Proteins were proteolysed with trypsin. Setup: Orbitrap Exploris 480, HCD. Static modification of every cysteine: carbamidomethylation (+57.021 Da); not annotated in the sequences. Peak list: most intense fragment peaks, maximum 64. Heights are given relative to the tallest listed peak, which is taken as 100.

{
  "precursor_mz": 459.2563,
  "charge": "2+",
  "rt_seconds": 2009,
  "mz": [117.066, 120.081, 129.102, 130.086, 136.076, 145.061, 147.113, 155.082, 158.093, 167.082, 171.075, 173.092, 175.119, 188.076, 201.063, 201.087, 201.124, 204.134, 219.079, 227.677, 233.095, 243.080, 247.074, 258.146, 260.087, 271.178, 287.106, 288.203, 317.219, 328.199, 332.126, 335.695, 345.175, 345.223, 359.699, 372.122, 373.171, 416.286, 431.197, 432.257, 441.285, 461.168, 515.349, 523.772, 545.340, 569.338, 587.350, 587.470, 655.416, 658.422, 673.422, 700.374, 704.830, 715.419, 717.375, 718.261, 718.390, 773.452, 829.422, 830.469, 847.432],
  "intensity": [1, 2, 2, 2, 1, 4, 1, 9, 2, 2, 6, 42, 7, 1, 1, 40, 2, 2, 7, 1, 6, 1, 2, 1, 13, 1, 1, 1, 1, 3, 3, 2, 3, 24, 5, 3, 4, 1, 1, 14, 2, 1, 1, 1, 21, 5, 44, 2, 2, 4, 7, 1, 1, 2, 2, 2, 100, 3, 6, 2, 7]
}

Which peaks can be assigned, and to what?
a2 = 117.066 | b2 = 145.061 | y1-NH3 = 158.093 | y1 = 175.119 | int(ISG) = 258.146 | b3 = 260.087 | y2-NH3 = 271.178 | y2 = 288.203 | y3-NH3 = 328.199 | a4 = 345.175 | y3 = 345.223 | b4 = 373.171 | y4 = 432.257 | y5 = 545.340 | y6 = 658.422 | y7 = 773.452 | y8 = 830.469

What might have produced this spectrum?
1) SGDIISGLR, 0.99

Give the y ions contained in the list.
y1, y2, y3, y4, y5, y6, y7 and y8.

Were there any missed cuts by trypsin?
No site was missed.

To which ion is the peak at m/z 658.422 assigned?
Ion y6 is the peak at m/z 658.422: the last 6 residues (IISGLR), charge 1+.